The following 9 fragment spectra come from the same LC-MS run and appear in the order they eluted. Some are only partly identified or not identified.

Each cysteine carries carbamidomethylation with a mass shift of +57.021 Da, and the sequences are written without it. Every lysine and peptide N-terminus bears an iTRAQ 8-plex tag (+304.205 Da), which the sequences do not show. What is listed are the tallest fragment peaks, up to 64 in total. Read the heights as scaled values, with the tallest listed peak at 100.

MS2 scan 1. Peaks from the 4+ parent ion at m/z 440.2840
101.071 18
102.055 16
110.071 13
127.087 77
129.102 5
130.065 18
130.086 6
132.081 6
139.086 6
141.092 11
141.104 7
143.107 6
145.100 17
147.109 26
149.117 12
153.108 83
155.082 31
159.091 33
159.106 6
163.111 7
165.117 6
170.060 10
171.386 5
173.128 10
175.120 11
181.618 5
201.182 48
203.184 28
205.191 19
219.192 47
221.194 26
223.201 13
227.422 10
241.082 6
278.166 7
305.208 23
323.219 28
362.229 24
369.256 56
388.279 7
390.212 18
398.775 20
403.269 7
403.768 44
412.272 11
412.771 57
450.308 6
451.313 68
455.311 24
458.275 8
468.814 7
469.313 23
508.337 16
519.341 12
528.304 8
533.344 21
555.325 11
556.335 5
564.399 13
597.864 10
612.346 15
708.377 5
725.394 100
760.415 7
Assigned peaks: y1 +K at 451.313; y2 +L at 564.399; b1^2 +K at 369.256; b2^2 +S at 412.771; b3^2 +L at 469.313; b4^2 +Q at 533.344; b5^2 +E at 597.864; b2-H2O^2 at 403.768; Q immonium at 101.071; E immonium at 102.055; tag ion at 305.208
Match: KSLQELK 90%
Calculated mass: 1757.1179 Da; Protein: Sepiapterin reductase (SPR, A0A452FWA7); Organism: Capra hircus

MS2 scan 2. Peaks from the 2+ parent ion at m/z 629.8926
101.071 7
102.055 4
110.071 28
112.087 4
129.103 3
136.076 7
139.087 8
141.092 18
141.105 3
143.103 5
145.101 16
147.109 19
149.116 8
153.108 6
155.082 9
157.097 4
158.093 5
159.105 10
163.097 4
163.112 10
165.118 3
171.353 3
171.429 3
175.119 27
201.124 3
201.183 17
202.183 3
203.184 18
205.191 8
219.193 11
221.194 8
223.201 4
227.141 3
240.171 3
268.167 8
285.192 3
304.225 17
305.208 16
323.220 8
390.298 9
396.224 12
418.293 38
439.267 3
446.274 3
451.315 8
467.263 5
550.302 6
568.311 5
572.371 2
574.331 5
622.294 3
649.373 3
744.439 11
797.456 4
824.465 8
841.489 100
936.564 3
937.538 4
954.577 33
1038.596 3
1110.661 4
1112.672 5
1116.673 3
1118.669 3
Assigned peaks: y1 +R at 175.119; y4 +ATV at 446.274; y5 +Q at 574.331; y7 +GL at 744.439; y8 +P at 841.489; b1 +L at 418.293; b3 +PG at 572.371; y1-NH3 at 158.093; y8-NH3 at 824.465; a1 at 390.298; internal PGL at 268.167; internal PGLQ at 396.224; internal PGLQA at 467.263; internal PGLQAT at 568.311; Q immonium at 101.071; R-NH3 immonium at 112.087
Match: LPGLQATVR 80%; something else 20%

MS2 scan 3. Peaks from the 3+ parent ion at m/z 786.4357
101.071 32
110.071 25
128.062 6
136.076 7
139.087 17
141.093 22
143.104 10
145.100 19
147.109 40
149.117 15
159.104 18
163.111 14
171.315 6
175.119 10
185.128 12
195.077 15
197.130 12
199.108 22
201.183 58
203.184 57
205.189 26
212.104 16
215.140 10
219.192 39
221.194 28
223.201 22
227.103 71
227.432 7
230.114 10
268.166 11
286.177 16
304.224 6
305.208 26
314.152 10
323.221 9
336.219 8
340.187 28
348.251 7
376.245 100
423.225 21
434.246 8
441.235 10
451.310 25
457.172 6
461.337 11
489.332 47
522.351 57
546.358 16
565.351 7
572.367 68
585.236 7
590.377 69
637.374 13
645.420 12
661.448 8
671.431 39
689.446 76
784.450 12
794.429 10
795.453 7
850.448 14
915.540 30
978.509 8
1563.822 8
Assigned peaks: nothing assigned
Match: none found

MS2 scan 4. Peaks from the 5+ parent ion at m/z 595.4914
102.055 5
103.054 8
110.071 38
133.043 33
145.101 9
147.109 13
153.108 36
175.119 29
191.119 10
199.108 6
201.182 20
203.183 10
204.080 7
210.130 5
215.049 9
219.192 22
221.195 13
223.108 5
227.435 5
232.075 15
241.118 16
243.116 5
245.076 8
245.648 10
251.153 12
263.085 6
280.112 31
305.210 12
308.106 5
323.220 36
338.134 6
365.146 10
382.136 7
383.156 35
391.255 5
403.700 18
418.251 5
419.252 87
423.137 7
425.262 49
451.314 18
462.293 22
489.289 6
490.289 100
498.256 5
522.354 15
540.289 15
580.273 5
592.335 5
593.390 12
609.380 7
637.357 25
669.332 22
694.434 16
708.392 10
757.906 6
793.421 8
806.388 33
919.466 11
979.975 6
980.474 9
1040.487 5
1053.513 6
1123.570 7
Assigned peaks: nothing assigned
Match: not identified

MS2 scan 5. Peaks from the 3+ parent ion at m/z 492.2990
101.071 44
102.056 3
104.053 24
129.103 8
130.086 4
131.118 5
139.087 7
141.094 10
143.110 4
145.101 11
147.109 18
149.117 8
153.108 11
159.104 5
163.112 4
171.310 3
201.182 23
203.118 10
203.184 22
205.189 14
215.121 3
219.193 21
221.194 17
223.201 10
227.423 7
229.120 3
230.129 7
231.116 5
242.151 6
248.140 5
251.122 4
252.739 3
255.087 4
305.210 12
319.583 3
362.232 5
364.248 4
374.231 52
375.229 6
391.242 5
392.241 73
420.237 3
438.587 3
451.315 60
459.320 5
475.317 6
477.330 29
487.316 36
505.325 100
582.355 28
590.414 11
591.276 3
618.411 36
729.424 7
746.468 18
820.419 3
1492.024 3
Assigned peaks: y1 +K at 451.315; y2 +M at 582.355; y3 +F at 729.424; b1 +S at 392.241; b2 +L at 505.325; b3 +I at 618.411; b4 +Q at 746.468; b2-H2O at 487.316; a1 at 364.248; a2 at 477.330; a3 at 590.414; Q immonium at 101.071; M immonium at 104.053; tag ion at 305.210
Match: SLIQFMK 90%
Calculated mass: 1473.8839 Da

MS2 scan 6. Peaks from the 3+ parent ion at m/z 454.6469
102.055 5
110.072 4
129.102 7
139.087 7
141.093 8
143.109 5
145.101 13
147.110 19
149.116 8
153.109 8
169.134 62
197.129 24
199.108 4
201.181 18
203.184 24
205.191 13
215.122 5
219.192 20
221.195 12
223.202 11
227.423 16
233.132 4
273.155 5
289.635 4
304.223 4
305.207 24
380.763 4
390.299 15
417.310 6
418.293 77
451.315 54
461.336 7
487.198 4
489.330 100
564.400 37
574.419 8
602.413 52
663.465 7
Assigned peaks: y1 +K at 451.315; y2 +I at 564.400; y3 +V at 663.465; y4^2 +P at 380.763; b1 +I at 418.293; b2 +A at 489.330; b3 +L at 602.413; a1 at 390.299; a2 at 461.336; a3 at 574.419; internal PV-CO at 169.134; internal PV at 197.129
Match: IALPVIK 95%
Calculated mass: 1360.9267 Da

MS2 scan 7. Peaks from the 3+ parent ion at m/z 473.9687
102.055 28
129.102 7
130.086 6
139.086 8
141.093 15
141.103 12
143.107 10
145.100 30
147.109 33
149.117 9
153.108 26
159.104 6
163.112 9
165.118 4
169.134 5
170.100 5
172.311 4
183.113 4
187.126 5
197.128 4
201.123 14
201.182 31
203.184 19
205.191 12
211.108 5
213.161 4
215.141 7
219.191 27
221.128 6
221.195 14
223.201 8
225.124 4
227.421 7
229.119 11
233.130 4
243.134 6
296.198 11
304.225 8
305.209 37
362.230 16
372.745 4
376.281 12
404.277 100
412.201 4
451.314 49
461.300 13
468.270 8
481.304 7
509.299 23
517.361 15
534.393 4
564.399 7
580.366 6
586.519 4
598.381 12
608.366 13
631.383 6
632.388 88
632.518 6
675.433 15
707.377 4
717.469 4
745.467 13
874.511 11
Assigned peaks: nothing assigned
Match: no peptide assigned

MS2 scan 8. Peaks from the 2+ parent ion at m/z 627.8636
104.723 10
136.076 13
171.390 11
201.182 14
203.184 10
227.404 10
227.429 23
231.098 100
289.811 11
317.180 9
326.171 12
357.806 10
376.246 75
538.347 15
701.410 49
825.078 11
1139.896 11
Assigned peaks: nothing assigned
Match: no peptide assigned

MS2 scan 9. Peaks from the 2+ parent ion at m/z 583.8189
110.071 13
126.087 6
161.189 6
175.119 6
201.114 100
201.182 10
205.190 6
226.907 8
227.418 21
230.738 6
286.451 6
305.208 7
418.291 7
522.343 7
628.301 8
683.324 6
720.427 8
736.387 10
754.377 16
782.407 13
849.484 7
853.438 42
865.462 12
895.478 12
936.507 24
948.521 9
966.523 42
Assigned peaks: nothing assigned
Match: unassigned

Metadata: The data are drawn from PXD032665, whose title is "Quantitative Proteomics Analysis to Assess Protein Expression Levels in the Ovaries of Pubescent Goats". Sampled organism(s): Capra hircus. Recorded for this sample: strain: Anhui white goat; material: ovary; itraq mix: prepubertal and pubertal ovaries. Protease: trypsin. Mass spectrometer: Q Exactive HF.